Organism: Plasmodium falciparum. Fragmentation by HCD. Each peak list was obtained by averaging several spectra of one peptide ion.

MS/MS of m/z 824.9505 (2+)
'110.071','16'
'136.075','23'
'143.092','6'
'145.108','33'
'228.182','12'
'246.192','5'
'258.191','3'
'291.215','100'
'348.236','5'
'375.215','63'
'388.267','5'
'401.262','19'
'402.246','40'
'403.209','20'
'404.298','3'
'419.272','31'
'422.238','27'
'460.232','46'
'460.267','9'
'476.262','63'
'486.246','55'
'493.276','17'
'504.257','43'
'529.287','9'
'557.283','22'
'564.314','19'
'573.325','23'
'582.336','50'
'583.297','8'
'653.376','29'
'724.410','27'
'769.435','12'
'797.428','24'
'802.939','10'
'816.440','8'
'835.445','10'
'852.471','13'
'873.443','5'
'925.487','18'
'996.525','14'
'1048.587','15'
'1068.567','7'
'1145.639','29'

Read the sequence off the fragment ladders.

A precursor at m/z 824.9505 with charge 2+ means a neutral mass of 1647.886 Da.

y series read C-terminus first; origin at water plus a proton (19.018):
y1 291.215: +272.197 = K(+144.10)
y2 419.272: +128.057 = Q
y3 582.336: +163.064 = Y
y4 653.376: +71.040 = A
y5 724.410: +71.034 = A
y6 852.471: +128.061 = Q
y8 1048.587: +196.116 = a gap (could be P + V, in either order)
y9 1145.639: +97.052 = P
What is left from the last y ion to MH+: 503.25 = an unread stretch

From a start of one proton (1.007), the b ions read from the N-terminal end:
b2 403.209: +402.202 = maybe E + E, after taking off the terminal +144.10
b3 504.257: +101.048 = T
b? 797.428: +293.171 = a gap (could be H + R, in either order)
b? 925.487: +128.059 = Q
b? 996.525: +71.038 = A

Partial sequence: (402.202 Da)TP(196.116 Da)QAAYQK(+144.10).

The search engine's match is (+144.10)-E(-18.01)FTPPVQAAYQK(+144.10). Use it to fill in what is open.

(+144.10)-E(-18.01)F weighs 402.203, for the gap of 402.202.
PV weighs 196.121, for the gap of 196.116.
The whole peptide comes to 1647.886 Da, against 1647.886 measured.

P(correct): 0.99
Fragment matches: 136.075 [Y immonium], 145.108 [whole tag], 291.215 [y1], 375.215 [a2], 401.262 [y2-H2O], 402.246 [y2-NH3], 403.209 [b2], 419.272 [y2], 422.238 [int. PPVQ], 486.246 [b3-H2O], 493.276 [int. PPVQA], 504.257 [b3], 564.314 [int. PPVQAA], 573.325 [y9++], 582.336 [y3], 583.297 [b4-H2O], 653.376 [y4], 724.410 [y5], 769.435 [a6], 797.428 [b6], 816.440 [parent-NH3++], 835.445 [y6-NH3], 852.471 [y6], 925.487 [b7], 996.525 [b8], 1048.587 [y8], 1145.639 [y9]